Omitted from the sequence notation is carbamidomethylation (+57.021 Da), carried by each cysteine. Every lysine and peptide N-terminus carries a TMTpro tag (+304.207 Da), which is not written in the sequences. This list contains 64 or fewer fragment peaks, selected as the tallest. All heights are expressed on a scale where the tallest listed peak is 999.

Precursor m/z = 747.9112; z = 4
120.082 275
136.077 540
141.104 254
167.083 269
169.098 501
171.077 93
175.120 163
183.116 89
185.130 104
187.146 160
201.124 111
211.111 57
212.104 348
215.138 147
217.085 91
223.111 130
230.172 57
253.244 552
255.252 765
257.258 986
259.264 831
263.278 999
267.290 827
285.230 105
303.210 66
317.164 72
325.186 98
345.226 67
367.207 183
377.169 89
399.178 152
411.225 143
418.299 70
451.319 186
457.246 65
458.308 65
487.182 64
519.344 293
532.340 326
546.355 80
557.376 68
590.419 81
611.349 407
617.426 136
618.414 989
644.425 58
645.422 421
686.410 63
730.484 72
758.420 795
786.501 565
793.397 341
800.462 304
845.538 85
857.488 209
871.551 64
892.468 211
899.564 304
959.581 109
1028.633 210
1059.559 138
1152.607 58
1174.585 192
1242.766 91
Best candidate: TLVPALELTDSYEAPNIVFCK (confidence 0.90)
Explained intensity: 30%
Observed mass: 2987.616 Da
Residues whose order the peaks leave open: T1-L2, P4-A5, L6-E7, L8-T9, D10-I17
What each peak is:
mz,ion
451.319,y1 +K
611.349,y2 +C
758.420,y3 +F
857.488,y4 +V
519.344,b2 +TL
618.414,b3 +V
786.501,b5 +PA
1028.633,b7 +LE
1242.766,b9 +LT
590.419,a3
325.186,internal-PNI
411.225,internal-PALE
120.082,immonium F
136.077,immonium Y

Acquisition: The biological source of the sample is Cricetulus griseus. Sample conditions: run type: fraction series; strain: CHO-K1 GS; material: cells; extract: tryptic peptides, high pH reversed-phase fraction; fraction: fraction 3. Enzymatic digestion was performed using trypsin. The instrument used was timsTOF Pro.